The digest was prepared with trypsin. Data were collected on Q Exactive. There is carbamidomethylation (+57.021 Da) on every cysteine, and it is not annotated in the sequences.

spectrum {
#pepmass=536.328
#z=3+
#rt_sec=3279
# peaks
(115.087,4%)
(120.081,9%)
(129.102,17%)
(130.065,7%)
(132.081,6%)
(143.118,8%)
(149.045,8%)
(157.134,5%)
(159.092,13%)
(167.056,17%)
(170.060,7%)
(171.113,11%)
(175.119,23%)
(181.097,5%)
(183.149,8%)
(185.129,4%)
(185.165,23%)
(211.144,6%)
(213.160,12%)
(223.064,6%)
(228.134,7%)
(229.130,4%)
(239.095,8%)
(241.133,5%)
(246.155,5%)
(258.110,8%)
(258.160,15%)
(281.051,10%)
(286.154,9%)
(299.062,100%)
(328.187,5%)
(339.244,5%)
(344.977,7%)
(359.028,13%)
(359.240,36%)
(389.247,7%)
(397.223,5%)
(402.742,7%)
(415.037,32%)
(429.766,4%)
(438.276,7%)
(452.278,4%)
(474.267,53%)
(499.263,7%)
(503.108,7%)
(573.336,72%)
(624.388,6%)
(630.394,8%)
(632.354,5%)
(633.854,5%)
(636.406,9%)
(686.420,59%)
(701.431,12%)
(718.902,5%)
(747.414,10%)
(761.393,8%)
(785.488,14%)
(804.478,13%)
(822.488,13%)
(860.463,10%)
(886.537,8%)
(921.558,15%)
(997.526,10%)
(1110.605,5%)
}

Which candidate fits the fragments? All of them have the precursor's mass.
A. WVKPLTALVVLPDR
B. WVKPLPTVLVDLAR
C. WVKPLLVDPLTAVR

Option B: WVKPLPTVLVDLAR.

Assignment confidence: near certain, 99%
Peaks accounted for: LA-CO internal at 157.134; Imm-W at 159.092; y(1) at 175.119; PL-CO internal at 183.149; LA internal at 185.129; VL-CO internal at 185.165; PL internal at 211.144; VL internal at 213.160; y(2)-NH3 at 229.130; y(2) at 246.155; a(2) at 258.160; b(2) at 286.154; LVD internal at 328.187; y(3) at 359.240; b(3)-NH3 at 397.223; b(7)-H2O(2+) at 402.742; b(8)-H2O(2+) at 452.278; y(4) at 474.267; y(5) at 573.336; b(5) at 624.388; y(6) at 686.420; y(7) at 785.488; b(7)-H2O at 804.478; b(7) at 822.488; y(8) at 886.537; b(8) at 921.558
Likely also present: LGGLGVLHVEGLWTR, charge 3, m/z 536.31; its peaks: b(2) at 171.113; b(3) at 228.134; y(5) at 632.354; y(6) at 761.393; y(7) at 860.463; y(8) at 997.526; y(9) at 1110.605